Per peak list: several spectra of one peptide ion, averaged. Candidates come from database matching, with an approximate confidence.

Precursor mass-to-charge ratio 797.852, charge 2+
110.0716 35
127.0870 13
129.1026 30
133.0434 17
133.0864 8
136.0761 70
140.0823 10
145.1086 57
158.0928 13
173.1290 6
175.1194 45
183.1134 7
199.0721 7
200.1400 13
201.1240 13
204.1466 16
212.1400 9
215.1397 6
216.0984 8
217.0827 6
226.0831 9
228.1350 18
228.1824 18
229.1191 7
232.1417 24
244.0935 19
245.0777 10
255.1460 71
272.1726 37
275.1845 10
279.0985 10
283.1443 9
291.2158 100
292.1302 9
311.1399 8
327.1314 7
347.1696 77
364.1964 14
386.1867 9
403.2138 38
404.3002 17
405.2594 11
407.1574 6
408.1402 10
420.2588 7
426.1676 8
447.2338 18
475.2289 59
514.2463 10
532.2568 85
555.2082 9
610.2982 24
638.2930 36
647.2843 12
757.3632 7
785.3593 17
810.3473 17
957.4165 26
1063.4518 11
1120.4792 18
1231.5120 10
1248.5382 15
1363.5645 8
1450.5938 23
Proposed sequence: (itraq4)-SDQYFYDEMPR, 0.99
Modified residues: an iTRAQ 4-plex tag on the N-terminus
Explained intensity: 70%
Fragment assignments: {"175.1194": "y1", "272.1726": "y2", "403.2138": "y3", "532.2568": "y4", "647.2843": "y5", "810.3473": "y6", "957.4165": "y7", "1120.4792": "y8", "1248.5382": "y9", "1363.5645": "y10", "232.1417": "b1", "347.1696": "b2", "475.2289": "b3", "638.2930": "b4", "785.3593": "b5", "1063.4518": "b7", "158.0928": "y1-17", "255.1460": "y2-17", "386.1867": "y3-17", "514.2463": "y4-18", "1231.5120": "y9-17", "204.1466": "a1", "447.2338": "a3", "610.2982": "a4", "757.3632": "a5", "216.0984": "internal-DQ-28", "217.0827": "internal-DE-28", "244.0935": "internal-DQ", "245.0777": "internal-DE", "279.0985": "internal-YD", "283.1443": "internal-YF-28", "292.1302": "internal-QY", "311.1399": "internal-YF", "407.1574": "internal-DQY", "408.1402": "internal-YDE", "426.1676": "internal-FYD", "555.2082": "internal-FYDE", "136.0761": "immonium Y", "145.1086": "intact tag"}

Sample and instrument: Biological source: Plasmodium falciparum. Peptide fragmentation: HCD.